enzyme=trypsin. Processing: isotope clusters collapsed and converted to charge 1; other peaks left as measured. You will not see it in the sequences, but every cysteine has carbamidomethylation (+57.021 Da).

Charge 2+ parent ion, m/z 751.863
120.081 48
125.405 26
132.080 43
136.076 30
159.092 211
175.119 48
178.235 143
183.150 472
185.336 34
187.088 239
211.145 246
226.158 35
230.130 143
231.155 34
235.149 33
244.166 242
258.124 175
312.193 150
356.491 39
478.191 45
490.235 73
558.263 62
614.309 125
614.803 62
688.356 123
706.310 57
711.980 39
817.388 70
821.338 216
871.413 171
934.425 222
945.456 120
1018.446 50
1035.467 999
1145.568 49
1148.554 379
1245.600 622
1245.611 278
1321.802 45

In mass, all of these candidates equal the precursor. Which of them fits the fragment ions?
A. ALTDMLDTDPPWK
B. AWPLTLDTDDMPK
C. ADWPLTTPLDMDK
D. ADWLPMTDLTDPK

B

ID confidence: secure
Ion assignments:
159.092	immonium W
183.150	internal PL-CO
211.145	internal PL
226.158	y2-H2O
230.130	a2
244.166	y2
258.124	b2
312.193	internal PLT
490.235	y4
614.309	y11-H2O++
706.310	y6
821.338	y7
934.425	y8
1018.446	y9-NH3
1035.467	y9
1148.554	y10
1245.600	y11